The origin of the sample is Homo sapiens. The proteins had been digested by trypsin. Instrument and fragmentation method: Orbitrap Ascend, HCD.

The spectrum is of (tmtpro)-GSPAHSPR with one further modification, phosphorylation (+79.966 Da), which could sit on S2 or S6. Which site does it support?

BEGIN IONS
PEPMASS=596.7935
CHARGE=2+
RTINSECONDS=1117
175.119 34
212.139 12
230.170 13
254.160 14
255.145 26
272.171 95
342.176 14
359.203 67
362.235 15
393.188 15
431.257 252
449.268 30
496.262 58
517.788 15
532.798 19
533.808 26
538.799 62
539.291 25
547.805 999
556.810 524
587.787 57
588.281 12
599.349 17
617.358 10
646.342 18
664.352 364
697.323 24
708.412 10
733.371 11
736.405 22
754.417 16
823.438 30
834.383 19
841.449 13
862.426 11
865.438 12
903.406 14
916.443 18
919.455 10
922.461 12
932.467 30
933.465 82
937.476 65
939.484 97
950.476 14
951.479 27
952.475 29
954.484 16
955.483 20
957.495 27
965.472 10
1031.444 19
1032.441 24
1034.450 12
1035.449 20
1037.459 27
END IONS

ion(s): y3 at 359.203, y4 at 496.262 and y6 at 664.352 | fits: S2 | does not fit: S6. The site of modification is S2; the peptide is (tmtpro)-GS(ph)PAHSPR.

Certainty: very high, 99%
Identified fragments: 175.119 (y1 +R), 272.171 (y2 +P), 359.203 (y3 +S), 496.262 (y4 +H), 664.352 (y6 +PA), 362.235 (b1 +(tmtpro)-G), 697.323 (b4 +S(ph)PA), 834.383 (b5 +H), 254.160 (y2-18), 255.145 (y2-17), 342.176 (y3-17), 646.342 (y6-18), 733.371 (y7-98), 431.257 (b2-98), 599.349 (b4-98), 736.405 (b5-98), 823.438 (b6-98), 903.406 (b6-18), 547.805 (prec-98^2), 587.787 (prec-18^2), 588.281 (prec-17^2), 393.188 (int(PAHS))